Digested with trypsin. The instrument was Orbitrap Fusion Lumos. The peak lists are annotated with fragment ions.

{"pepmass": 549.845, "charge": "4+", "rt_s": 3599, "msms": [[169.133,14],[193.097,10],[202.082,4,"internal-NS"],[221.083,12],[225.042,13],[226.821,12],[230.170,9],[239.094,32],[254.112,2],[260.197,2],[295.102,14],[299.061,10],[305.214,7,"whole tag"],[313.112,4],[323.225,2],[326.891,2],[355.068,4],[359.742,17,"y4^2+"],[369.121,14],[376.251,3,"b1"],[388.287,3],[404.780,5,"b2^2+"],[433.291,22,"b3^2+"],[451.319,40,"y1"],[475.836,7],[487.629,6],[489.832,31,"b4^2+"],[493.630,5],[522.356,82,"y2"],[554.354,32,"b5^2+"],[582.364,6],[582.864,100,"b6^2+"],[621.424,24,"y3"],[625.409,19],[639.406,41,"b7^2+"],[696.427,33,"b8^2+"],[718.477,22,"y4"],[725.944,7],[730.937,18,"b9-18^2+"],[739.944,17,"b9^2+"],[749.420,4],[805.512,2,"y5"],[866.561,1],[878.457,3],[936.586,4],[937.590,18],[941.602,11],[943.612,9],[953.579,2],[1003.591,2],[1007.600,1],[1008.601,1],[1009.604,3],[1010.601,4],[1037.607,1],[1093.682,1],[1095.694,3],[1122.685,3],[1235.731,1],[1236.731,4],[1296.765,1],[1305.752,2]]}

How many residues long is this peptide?
13 residues long.

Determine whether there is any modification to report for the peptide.
Affirmative: a TMTpro tag on the N-terminus, a TMTpro tag on K2 and a TMTpro tag on K13.

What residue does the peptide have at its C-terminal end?
K (lysine).

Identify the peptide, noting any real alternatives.
(tmtpro)-AK(tmtpro)GLEGINSPVAK(tmtpro)
Probability correct: 0.99

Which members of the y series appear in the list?
y1, y2, y3, y4 and y5.

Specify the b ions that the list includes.
b1, b2, b3, b4, b5, b6, b7, b8 and b9.